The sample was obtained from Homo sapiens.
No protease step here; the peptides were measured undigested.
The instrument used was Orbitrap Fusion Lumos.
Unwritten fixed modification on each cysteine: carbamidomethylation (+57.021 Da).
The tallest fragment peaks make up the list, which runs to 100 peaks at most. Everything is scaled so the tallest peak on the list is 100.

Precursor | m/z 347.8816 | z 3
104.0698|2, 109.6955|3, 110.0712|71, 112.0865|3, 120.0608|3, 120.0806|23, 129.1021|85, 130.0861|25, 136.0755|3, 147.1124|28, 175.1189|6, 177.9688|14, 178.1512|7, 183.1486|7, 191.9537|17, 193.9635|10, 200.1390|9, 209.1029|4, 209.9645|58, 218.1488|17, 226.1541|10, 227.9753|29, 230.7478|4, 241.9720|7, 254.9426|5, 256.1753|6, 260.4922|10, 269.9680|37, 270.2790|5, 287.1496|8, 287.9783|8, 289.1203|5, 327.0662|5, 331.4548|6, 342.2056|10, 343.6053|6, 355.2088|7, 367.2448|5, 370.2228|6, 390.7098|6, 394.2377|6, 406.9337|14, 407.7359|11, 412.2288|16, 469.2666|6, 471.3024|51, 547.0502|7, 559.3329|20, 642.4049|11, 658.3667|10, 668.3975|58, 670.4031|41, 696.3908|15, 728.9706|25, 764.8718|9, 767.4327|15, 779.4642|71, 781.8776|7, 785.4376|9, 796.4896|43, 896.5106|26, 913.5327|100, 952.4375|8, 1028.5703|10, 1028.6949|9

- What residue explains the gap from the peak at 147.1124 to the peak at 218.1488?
  The residue mass of alanine (A) is 71.0371, which matches the gap of 71.0364.

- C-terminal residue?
  That is lysine (K).

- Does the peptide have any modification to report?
  No reportable modification.

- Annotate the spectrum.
  147.1124	y_1
218.1488	y_2
355.2088	y_3
412.2288	y_4
658.3667	y_6
407.7359	y_7^2
913.5327	y_8
129.1021	y_1-H2O
130.0861	y_1-NH3
200.1390	y_2-H2O
896.5106	y_8-NH3
367.2448	b_3-NH3
670.4031	b_6-NH3
342.2056	p-NH3^3
110.0712	imm(H)
112.0865	imm(R-NH3)
120.0806	imm(F)

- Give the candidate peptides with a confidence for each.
  KVRFVGHAK, 99%

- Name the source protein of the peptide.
  CCA tRNA nucleotidyltransferase 1, mitochondrial (TRNT1, Q96Q11), residues 180 to 188.

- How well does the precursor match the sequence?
  The calculated m/z equals 347.8821; accordingly, the error equals -1.3 ppm.

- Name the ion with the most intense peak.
  Ion y_8 is the peak at m/z 913.5327: the last 8 residues (VRFVGHAK), charge 1+.